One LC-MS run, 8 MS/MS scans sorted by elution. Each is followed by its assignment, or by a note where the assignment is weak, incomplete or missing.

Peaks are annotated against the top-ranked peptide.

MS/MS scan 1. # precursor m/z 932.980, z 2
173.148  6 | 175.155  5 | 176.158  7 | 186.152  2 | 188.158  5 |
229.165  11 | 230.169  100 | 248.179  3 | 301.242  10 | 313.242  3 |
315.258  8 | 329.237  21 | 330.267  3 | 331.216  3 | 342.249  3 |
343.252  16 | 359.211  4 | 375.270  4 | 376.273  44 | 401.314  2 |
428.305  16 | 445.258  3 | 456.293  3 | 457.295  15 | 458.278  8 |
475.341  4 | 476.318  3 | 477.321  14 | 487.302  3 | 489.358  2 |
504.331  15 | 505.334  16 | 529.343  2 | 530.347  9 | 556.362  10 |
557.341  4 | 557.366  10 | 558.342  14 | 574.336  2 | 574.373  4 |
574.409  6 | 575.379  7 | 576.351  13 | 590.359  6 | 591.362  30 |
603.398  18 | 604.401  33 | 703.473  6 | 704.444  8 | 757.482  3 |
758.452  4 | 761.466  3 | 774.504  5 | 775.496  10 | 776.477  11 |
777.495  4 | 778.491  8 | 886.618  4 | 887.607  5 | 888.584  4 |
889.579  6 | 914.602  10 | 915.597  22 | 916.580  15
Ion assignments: 343.25 is b1 +[+229.1629]-L, 315.26 is a1, 230.17 is whole tag
Best candidate: [+229.1629]-LTSHMNNLQPSHTR
Posterior probability: 0.60
Observed mass: 1863.945 Da

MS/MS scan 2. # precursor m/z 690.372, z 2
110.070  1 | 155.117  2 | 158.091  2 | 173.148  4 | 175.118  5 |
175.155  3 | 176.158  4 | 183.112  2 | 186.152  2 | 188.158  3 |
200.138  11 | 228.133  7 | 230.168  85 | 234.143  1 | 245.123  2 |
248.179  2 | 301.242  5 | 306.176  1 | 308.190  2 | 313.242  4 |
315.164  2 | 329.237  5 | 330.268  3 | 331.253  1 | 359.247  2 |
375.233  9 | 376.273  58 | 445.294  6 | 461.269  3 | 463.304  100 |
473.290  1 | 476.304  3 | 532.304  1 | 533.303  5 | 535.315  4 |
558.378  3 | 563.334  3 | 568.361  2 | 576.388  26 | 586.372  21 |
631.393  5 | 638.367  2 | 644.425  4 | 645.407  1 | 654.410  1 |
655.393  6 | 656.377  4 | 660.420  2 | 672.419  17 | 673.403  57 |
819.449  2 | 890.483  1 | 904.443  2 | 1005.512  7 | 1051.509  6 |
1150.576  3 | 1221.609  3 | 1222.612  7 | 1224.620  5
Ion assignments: 175.12 is y1 +R, 375.23 is y3 +LS, 904.44 is y8, 1051.51 is y9 +F, 329.24 is b1 +[+229.1629]-V, 476.30 is b2 +F, 563.33 is b3 +S, 819.45 is b5 +QQ, 890.48 is b6 +A, 1005.51 is b7 +D, 158.09 is y1-NH3, 245.12 is y2-NH3, 301.24 is a1, 230.17 is whole tag
Best candidate: [+229.1629]-VFSQQADLSR
Posterior probability: 0.90
Theoretical neutral mass: 1378.7408 Da; Observed mass: 1378.729 Da

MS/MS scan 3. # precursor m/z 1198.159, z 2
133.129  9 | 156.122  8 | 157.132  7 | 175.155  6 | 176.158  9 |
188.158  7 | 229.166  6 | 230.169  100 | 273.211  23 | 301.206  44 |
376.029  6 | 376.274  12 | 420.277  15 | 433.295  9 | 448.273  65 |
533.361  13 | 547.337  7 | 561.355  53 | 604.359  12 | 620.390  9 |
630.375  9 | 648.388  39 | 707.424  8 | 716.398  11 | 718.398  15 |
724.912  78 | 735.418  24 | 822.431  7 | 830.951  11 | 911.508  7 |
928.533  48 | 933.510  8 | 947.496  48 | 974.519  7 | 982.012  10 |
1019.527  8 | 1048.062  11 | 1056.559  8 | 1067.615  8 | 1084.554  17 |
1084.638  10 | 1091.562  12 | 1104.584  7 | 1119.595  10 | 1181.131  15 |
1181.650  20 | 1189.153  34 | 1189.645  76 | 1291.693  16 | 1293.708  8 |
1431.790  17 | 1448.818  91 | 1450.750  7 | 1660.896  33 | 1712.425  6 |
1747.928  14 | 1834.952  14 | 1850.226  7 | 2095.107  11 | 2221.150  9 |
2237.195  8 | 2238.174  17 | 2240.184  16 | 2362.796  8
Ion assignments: 376.27 is y1 +K[+229.1629], 433.30 is y2 +G, 547.34 is y3 +N, 604.36 is y4 +G, 718.40 is y5 +N, 928.53 is y7 +PI, 1084.64 is y8 +R, 1448.82 is y11 +HLN, 724.91 is y11²⁺, 1660.90 is y13 +PD, 830.95 is y13²⁺, 1747.93 is y14 +S, 1834.95 is y15 +S, 974.52 is y16²⁺ +L, 2095.11 is y17 +F, 1048.06 is y17²⁺, 301.21 is b1 +[+229.1629]-A, 448.27 is b2 +F, 561.36 is b3 +L, 648.39 is b4 +S, 735.42 is b5 +S, 947.50 is b7 +PD, 1084.55 is b8 +H, 982.01 is b16²⁺, 911.51 is y7-NH3, 1067.62 is y8-NH3, 1181.65 is y9-NH3, 1431.79 is y11-NH3, 716.40 is y11-NH3²⁺, 822.43 is y13-NH3²⁺, 630.38 is b4-H2O, 1450.75 is b11-NH3, 273.21 is a1, 420.28 is a2, 533.36 is a3, 620.39 is a4, 707.42 is a5, 1056.56 is a8, 1189.15 is prec-H2O²⁺, 1189.65 is prec-NH3²⁺, 230.17 is whole tag
Best candidate: [+229.1629]-AFLSSPDHLNRPINGNGK[+229.1629]
Posterior probability: 0.99
Theoretical neutral mass: 2394.3174 Da; Observed mass: 2394.303 Da

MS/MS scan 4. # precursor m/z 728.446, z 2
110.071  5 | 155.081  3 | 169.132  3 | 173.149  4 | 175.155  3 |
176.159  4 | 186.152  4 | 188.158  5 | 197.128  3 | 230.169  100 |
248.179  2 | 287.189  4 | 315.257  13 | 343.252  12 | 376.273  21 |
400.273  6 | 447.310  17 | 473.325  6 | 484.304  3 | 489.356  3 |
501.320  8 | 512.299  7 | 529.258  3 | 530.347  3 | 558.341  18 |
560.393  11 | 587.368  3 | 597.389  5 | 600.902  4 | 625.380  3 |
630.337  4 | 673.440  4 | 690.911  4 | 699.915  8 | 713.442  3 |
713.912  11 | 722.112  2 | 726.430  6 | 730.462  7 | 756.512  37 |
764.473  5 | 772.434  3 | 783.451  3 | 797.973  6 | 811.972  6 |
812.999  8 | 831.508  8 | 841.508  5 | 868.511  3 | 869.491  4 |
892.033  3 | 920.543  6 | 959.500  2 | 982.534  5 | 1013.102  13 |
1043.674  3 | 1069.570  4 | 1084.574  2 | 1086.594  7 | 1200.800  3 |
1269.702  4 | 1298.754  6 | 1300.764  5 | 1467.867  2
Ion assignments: 376.27 is y1 +K[+229.1629], 489.36 is y2 +L, 673.44 is y4 +PS, 730.46 is y5 +G, 831.51 is y6 +T, 287.19 is b1 +[+229.1629]-G, 512.30 is b3 +PQ, 625.38 is b4 +I, 726.43 is b5 +T, 783.45 is b6 +G, 484.30 is a3, 597.39 is a4, 230.17 is whole tag
Best candidate: [+229.1629]-GPQITGPSLK[+229.1629]
Posterior probability: 0.90
Theoretical neutral mass: 1454.8863 Da; Observed mass: 1454.877 Da

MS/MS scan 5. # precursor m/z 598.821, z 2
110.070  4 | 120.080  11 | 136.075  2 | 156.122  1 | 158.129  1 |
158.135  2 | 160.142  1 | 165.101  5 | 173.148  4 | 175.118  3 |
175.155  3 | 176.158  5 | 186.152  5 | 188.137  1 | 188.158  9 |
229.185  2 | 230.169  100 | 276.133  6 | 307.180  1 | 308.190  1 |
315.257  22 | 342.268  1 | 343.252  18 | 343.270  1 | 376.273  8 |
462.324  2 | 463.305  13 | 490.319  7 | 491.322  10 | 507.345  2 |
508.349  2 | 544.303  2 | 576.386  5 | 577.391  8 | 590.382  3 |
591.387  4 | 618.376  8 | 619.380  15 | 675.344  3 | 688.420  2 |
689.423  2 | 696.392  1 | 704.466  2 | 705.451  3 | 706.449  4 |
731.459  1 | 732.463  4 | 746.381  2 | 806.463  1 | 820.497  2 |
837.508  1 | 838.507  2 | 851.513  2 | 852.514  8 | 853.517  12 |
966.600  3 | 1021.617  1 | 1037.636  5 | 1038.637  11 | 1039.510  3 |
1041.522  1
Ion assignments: 175.12 is y1 +R, 544.30 is b2 +[+229.1629]-WQ, 675.34 is b3 +M, 746.38 is b4 +A, 136.08 is imm(Y), 230.17 is whole tag
Best candidate: [+229.1629]-WQMALYR
Posterior probability: 0.90
Theoretical neutral mass: 1195.6375 Da; Observed mass: 1195.627 Da

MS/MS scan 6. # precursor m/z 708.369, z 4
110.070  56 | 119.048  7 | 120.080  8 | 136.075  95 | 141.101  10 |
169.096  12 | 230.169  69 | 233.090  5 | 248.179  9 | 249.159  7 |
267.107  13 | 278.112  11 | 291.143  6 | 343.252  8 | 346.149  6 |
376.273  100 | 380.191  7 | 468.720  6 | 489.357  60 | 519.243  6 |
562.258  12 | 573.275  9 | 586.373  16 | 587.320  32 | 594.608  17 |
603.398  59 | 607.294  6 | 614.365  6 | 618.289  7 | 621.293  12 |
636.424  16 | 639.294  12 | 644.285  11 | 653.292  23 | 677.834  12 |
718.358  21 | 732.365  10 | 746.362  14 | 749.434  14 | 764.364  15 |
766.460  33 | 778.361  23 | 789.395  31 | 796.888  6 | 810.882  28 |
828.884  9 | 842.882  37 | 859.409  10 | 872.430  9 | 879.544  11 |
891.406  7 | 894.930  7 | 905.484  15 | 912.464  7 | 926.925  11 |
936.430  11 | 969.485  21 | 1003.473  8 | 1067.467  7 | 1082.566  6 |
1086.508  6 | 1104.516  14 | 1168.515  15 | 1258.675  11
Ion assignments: 376.27 is y1 +K[+229.1629], 489.36 is y2 +L, 603.40 is y3 +N, 766.46 is y4 +Y, 879.54 is y5 +L, 343.25 is b1 +[+229.1629]-I, 587.32 is b3 +ED, 718.36 is b4 +M, 789.40 is b5 +A, 936.43 is b6 +M[+15.9949], 1067.47 is b7 +M, 1168.52 is b8 +T, 653.29 is b9²⁺ +H, 778.36 is b11²⁺ +LH, 519.24 is b11³⁺, 842.88 is b12²⁺ +E, 562.26 is b12³⁺, 891.41 is b13²⁺ +P, 594.61 is b13³⁺, 926.93 is b14²⁺ +A, 618.29 is b14³⁺, 586.37 is y3-NH3, 749.43 is y4-NH3, 872.43 is b6-CH4SO, 1003.47 is b7-CH4SO, 1104.52 is b8-CH4SO, 644.29 is b9-H2O²⁺, 141.10 is int. PA-CO, 169.10 is int. PA, 267.11 is int. HE, 278.11 is int. YN, 380.19 is int. LHE, 110.07 is imm(H), 136.08 is imm(Y), 230.17 is whole tag
Best candidate: [+229.1629]-IEDMAM[+15.9949]MTHLHEPAVLYNLK[+229.1629]
Posterior probability: 0.98
Theoretical neutral mass: 2829.4633 Da; Observed mass: 2829.447 Da

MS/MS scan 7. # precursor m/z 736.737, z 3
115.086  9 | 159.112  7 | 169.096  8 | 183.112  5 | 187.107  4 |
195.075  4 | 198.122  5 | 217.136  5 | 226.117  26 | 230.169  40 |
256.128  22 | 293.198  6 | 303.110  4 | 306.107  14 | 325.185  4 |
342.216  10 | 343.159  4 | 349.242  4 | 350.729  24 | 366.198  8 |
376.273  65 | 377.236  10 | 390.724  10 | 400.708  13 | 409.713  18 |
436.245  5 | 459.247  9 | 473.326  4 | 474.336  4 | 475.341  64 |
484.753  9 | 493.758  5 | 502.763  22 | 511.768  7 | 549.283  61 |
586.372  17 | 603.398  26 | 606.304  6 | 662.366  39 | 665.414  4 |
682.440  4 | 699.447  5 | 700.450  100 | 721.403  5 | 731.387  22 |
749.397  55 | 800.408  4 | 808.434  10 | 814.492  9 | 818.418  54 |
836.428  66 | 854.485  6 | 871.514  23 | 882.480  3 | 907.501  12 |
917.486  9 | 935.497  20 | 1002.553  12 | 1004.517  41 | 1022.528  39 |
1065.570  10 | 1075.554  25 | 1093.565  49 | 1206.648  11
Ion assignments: 376.27 is y1 +K[+229.1629], 475.34 is y2 +V, 603.40 is y3 +Q, 700.45 is y4 +P, 350.73 is y4²⁺, 814.49 is y5 +N, 871.51 is y6 +G, 1002.55 is y7 +M, 377.24 is b1 +[+229.1629]-F, 549.28 is b3 +GD, 662.37 is b4 +L, 749.40 is b5 +S, 836.43 is b6 +S, 935.50 is b7 +V, 1022.53 is b8 +S, 1093.57 is b9 +A, 1206.65 is b10 +I, 586.37 is y3-NH3, 682.44 is y4-H2O, 342.22 is y4-NH3²⁺, 854.49 is y6-NH3, 721.40 is y12-H2O²⁺, 731.39 is b5-H2O, 818.42 is b6-H2O, 917.49 is b7-H2O, 1004.52 is b8-H2O, 1075.55 is b9-H2O, 349.24 is a1, 808.43 is a6, 907.50 is a7, 1065.57 is a9, 159.11 is int. SV-CO, 169.10 is int. SV-H2O, 187.11 is int. SV, 198.12 is int. PQ-CO, 226.12 is int. PQ, 303.11 is int. MGN, 325.19 is int. PQV, 230.17 is whole tag
Best candidate: [+229.1629]-FGDLSSVSAIMGNPQVK[+229.1629]
Posterior probability: 0.99
Theoretical neutral mass: 2207.2026 Da; Observed mass: 2207.189 Da

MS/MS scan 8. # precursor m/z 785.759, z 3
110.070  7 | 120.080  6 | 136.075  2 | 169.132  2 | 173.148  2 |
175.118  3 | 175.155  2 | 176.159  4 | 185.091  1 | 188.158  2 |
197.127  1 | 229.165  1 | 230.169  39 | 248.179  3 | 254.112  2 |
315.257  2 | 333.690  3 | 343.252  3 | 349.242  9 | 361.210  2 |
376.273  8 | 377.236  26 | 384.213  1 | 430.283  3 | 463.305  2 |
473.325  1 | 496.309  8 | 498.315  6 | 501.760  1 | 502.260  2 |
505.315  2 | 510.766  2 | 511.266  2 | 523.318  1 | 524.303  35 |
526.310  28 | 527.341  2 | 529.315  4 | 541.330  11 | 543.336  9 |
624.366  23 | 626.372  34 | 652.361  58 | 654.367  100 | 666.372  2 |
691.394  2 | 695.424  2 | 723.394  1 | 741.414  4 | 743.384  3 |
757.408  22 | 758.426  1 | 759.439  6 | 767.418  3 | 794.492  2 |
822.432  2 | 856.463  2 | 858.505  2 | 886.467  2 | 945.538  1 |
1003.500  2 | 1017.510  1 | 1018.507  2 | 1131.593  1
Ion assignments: 376.27 is y1 +K[+229.1629], 505.32 is y2 +E, 691.39 is y3 +W, 822.43 is y4 +M, 430.28 is b2 +[+229.1629]-VT, 759.44 is b5 +LTD, 858.51 is b6 +V, 945.54 is b7 +S, 230.17 is whole tag
Best candidate: [+229.1629]-VTLTDVSQTSASLMWEK[+229.1629] with an M+1 precursor
Posterior probability: 0.85
Theoretical neutral mass: 2353.2605 Da; Observed mass: 2354.255 Da (M+1 peak)

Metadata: The sample was digested using trypsin. Fragmentation mode: HCD.